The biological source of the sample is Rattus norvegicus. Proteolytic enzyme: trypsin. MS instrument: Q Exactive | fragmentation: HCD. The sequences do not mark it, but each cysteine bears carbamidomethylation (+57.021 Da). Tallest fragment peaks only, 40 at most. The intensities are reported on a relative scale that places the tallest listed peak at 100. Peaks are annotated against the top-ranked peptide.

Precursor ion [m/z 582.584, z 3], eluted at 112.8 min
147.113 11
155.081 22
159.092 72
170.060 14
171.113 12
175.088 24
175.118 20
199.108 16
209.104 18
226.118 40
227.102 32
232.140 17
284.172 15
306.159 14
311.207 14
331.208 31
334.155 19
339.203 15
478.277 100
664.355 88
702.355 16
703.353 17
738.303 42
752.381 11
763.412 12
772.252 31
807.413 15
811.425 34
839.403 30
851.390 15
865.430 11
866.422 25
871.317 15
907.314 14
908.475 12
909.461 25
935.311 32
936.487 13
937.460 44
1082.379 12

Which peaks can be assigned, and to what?
immonium W: 159.092
y1: 175.118
b2: 209.104
y2: 232.140
internal-FW-CO: 306.159
y3: 331.208
internal-FW: 334.155
y4: 478.277
y5: 664.355
b7: 772.252
y6: 811.425
b8-CH4SO: 871.317
b8: 935.311
b9: 1082.379

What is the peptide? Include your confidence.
{"AHM[Oxidation]DEDGYFWFVGR": 0.99}

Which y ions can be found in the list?
y1, y2, y3, y4, y5 and y6.